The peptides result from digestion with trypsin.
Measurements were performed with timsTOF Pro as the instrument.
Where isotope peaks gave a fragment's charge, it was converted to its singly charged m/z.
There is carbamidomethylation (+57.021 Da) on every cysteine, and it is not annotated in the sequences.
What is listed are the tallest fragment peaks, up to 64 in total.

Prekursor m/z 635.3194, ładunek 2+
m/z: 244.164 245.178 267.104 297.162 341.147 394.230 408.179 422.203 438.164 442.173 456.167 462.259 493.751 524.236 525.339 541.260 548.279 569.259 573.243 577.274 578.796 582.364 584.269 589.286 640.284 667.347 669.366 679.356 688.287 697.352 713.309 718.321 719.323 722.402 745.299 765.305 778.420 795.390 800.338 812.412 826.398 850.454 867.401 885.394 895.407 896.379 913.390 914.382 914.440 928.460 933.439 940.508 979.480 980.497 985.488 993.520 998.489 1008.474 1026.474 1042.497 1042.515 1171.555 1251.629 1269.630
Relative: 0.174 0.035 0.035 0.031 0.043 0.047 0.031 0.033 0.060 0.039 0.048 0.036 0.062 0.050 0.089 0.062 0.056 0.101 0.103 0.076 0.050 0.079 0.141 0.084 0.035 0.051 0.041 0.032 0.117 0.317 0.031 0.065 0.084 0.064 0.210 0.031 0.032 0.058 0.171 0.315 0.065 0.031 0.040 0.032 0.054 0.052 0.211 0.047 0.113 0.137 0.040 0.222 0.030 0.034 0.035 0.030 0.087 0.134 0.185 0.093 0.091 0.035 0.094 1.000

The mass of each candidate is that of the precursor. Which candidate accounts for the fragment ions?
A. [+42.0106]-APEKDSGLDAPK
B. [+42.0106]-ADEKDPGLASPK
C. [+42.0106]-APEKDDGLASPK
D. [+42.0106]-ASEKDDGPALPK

Pick D, [+42.0106]-ASEKDDGPALPK.

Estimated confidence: 99%
Explained peaks: 244.164 y2; 525.339 y5; 582.364 y6; 812.412 y8; 940.508 y9; 578.796 y11^2; 573.243 b5; 688.287 b6; 745.299 b7; 913.390 b9; 1026.474 b10; 795.390 y8-NH3; 1008.474 b10-H2O; 885.394 a9; 1269.630 precursor; 341.147 internal-DGPA